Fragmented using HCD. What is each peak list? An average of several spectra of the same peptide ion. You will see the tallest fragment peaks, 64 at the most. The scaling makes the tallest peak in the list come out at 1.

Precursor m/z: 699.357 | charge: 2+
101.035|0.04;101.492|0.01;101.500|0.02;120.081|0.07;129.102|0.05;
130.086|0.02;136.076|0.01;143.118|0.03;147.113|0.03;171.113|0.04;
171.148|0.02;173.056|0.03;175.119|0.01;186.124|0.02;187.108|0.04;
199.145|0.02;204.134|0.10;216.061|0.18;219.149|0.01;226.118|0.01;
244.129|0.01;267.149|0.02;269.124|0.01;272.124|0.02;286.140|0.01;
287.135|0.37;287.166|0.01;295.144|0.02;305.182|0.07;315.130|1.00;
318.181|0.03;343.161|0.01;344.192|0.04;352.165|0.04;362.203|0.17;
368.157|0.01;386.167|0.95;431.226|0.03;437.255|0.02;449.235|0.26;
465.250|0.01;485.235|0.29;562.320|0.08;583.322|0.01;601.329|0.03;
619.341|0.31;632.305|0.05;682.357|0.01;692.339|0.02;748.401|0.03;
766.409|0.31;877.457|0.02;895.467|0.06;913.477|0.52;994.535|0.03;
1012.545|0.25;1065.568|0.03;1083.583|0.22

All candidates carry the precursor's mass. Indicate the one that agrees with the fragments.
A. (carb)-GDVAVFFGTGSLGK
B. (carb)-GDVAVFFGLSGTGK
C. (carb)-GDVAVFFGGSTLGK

Final answer: B, (carb)-GDVAVFFGLSGTGK.

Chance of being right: 0.99
Assignments:
- 101.035: b1
- 120.081: F immonium
- 129.102: y1-18
- 130.086: y1-17
- 143.118: VA-28 internal
- 147.113: y1
- 171.113: VA internal
- 186.124: y2-18
- 187.108: y2-17
- 204.134: y2
- 216.061: b2
- 267.149: FF-28 internal
- 286.140: DVA internal
- 287.135: a3
- 287.166: y3-18
- 295.144: FF internal
- 305.182: y3
- 315.130: b3
- 318.181: AVF internal
- 344.192: y4-18
- 352.165: FFG internal
- 362.203: y4
- 368.157: b4-18
- 386.167: b4
- 431.226: y5-18
- 449.235: y5
- 465.250: AVFF internal
- 485.235: b5
- 562.320: y6
- 601.329: y7-18
- 619.341: y7
- 632.305: b6
- 748.401: y8-18
- 766.409: y8
- 895.467: y9-18
- 913.477: y9
- 994.535: y10-18
- 1012.545: y10
- 1065.568: y11-18
- 1083.583: y11